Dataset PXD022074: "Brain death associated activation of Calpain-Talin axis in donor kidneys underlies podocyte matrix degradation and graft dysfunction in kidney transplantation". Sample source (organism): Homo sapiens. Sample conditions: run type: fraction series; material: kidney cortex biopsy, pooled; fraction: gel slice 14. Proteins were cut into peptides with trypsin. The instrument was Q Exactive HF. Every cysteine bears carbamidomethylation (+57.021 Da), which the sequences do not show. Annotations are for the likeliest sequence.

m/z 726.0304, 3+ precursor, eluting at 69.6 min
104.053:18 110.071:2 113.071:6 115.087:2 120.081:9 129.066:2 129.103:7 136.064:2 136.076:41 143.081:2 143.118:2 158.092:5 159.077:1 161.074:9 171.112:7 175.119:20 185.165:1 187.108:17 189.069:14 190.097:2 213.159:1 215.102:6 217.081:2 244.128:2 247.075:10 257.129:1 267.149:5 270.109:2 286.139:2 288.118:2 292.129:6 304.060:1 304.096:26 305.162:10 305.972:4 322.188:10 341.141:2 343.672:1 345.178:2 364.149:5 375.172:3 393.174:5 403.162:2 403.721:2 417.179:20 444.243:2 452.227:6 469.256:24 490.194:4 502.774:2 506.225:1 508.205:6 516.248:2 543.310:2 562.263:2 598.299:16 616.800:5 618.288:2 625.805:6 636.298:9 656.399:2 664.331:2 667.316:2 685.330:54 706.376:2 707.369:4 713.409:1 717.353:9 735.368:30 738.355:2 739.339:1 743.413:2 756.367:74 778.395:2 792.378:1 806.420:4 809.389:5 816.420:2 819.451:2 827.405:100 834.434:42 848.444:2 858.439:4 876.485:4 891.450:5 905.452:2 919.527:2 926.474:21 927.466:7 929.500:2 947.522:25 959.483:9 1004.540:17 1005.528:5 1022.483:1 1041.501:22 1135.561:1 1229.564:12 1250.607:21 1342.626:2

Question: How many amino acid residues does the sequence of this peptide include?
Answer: 20 amino acid residues.

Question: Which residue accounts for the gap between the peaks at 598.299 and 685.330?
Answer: The observed gap, 87.031, agrees with the residue mass of serine (S), 87.032.

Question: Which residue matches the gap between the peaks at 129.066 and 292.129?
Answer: The gap comes to 163.063. The residue that fits is tyrosine (Y), residue mass 163.063.

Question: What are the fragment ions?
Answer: 175.119 (y1), 322.188 (y2), 469.256 (y3), 598.299 (y4), 685.330 (y5), 756.367 (y6), 827.405 (y7), 926.474 (y8), 1041.501 (y9), 1229.564 (y11), 129.066 (b2), 292.129 (b3), 393.174 (b4), 508.205 (b5), 636.298 (b6), 735.368 (b7), 834.434 (b8), 947.522 (b9), 1004.540 (b10), 502.774 (b10++), 1250.607 (b12), 625.805 (b12++), 158.092 (y1-NH3), 305.162 (y2-NH3), 452.227 (y3-NH3), 667.316 (y5-H2O), 738.355 (y6-H2O), 739.339 (y6-NH3), 809.389 (y7-H2O), 490.194 (b5-H2O), 618.288 (b6-H2O), 717.353 (b7-H2O), 816.420 (b8-H2O), 929.500 (b9-H2O), 616.800 (b12-H2O++), 707.369 (a7), 919.527 (a9), 115.087 (int. AA-CO), 143.081 (int. AA), 143.118 (int. IG-CO), 159.077 (int. AS), 161.074 (int. GM-CO), 171.112 (int. IG), 185.165 (int. VI-CO), 187.108 (int. DV-CO), 189.069 (int. GM), 213.159 (int. VI), 215.102 (int. DV), 217.081 (int. TD), 244.128 (int. DK), 247.075 (int. MD), 270.109 (int. ASE-H2O), 286.139 (int. DVA), 288.118 (int. ASE), 304.096 (int. GMD), 345.178 (int. TDK), 364.149 (int. SEF), 403.162 (int. GMDV), 417.179 (int. IGMD), 444.243 (int. TDKV), 104.053 (imm M), 120.081 (imm F), 136.076 (imm Y)

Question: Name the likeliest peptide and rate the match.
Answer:
  AGYTDKVVIGMDVAASEFFR	confident

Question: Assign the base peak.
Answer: m/z: 827.405 | Ion: y7 | Description: the last 7 residues (AASEFFR), charge 1+

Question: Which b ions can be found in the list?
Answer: b2, b3, b4, b5, b6, b7, b8, b9, b10 and b12.

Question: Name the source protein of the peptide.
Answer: Alpha-enolase (ENO1, P06733), residues 234 to 253.